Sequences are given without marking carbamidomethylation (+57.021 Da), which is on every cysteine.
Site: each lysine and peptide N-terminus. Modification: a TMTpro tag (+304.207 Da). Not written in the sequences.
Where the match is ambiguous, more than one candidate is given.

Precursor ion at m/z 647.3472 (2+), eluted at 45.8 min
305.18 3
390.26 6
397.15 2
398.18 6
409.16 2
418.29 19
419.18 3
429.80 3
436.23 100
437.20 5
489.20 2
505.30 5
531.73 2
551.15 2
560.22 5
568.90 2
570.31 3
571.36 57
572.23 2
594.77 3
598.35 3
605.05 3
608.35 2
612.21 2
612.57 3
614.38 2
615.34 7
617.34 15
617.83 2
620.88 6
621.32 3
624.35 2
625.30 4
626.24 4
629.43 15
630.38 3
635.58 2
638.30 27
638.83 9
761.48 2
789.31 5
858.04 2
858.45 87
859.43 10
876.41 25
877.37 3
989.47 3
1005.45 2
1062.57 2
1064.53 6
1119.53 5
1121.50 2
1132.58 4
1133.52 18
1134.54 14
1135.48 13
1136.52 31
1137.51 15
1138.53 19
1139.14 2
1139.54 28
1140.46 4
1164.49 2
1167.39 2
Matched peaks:
390.26,a1+
418.29,b1+
436.23,y4+
437.20,y4+ isotope
505.30,b2+
551.15,y5+
614.38,a3+
624.35,b3-H2O+
638.30,p-H2O++
789.31,y7+
858.45,b5+
859.43,b5+ isotope
876.41,y8+
877.37,y8+ isotope
1005.45,b6+
1062.57,b7+
1119.53,b8+
Hits:
- ISHTDFGGR	near certain
Calculated monoisotopic mass: 1292.6798 Da; Share of listed intensity explained: 47%; Cleavages seen: 7 of 8; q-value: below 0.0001; Taxon: Streptomyces formicae; Neutral mass: 1292.680 Da

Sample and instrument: The sample was obtained from Streptomyces formicae. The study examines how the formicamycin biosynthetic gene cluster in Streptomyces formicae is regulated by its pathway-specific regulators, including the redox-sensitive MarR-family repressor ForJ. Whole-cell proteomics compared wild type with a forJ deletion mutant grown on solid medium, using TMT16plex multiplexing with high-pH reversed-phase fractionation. Proteins were subjected to digestion with trypsin. The instrument in this experiment was Orbitrap Eclipse; ions were fragmented by CID. Fragments were measured at unit resolution, so match them within 0.5 m/z.